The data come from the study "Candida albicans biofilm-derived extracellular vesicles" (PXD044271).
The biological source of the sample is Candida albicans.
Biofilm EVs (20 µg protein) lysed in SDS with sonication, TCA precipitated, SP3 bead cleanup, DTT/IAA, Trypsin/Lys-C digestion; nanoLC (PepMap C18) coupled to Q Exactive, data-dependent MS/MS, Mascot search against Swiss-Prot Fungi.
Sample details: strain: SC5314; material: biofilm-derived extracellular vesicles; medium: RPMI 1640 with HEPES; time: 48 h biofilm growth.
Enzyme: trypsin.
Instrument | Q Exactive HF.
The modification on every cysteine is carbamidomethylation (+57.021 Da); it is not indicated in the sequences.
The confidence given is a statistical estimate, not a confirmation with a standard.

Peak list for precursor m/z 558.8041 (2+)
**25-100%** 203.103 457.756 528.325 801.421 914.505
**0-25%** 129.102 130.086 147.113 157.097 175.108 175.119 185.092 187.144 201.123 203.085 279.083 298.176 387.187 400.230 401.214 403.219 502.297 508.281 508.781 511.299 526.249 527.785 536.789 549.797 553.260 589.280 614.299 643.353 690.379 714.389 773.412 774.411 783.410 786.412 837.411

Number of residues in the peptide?
Residue count: 10.

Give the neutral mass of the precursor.
Taking the proton mass 1.00728 off the m/z and then multiplying by 2 gives 1115.594 Da.

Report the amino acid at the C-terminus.
Residue: lysine (K).

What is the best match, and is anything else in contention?
TTLSADPQRK (firm, 99%)

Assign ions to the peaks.
129.102: y1-H2O; 130.086: y1-NH3; 147.113: y1; 175.108: a2; 185.092: b2-H2O; 201.123: internal LS; 203.103: b2; 298.176: b3-H2O; 387.187: internal LSAD; 401.214: y7++; 403.219: b4; 457.756: y8++; 508.281: y9++; 508.781: y9++ isotope; 511.299: y4-NH3; 528.325: y4; 549.797: precursor-H2O++; 589.280: b6; 643.353: y5; 714.389: y6; 783.410: y7-H2O; 801.421: y7; 914.505: y8

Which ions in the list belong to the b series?
b2, b4 and b6.

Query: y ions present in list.
y1, y4, y5, y6, y7, y8 and y9.